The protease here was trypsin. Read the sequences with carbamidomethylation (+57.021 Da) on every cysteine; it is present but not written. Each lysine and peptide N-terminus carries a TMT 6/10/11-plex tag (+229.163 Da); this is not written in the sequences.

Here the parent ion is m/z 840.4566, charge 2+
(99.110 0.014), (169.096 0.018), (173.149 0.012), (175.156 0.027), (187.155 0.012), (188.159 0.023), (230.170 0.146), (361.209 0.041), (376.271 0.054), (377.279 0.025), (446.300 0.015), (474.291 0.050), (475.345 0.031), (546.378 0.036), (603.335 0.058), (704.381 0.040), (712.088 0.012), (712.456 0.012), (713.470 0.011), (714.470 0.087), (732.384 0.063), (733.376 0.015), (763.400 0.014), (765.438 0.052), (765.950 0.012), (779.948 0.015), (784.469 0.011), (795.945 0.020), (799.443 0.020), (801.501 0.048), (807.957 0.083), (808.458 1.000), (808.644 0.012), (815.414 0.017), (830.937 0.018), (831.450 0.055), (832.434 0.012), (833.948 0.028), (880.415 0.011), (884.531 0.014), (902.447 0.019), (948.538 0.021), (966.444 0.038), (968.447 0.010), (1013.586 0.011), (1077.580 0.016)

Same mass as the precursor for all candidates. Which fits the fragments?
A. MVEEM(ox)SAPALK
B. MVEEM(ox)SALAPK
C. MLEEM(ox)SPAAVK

Pick C, MLEEM(ox)SPAAVK. Counting the matched b and y ions gives 2 for A, 2 for B and 12 for C.

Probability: 0.99
Identified fragments: tag ion = 230.170, b1 = 361.209, y1 = 376.271, a2 = 446.300, b2 = 474.291, y2 = 475.345, y3 = 546.378, b3 = 603.335, a4 = 704.381, y5 = 714.470, b4 = 732.384, y6-NH3 = 784.469, y6 = 801.501, parent-CH4SO^2+ = 808.458, b5-CH4SO = 815.414, parent-H2O^2+ = 831.450, b6-CH4SO = 902.447, y7 = 948.538, b6 = 966.444, y8-CH4SO = 1013.586, y8 = 1077.580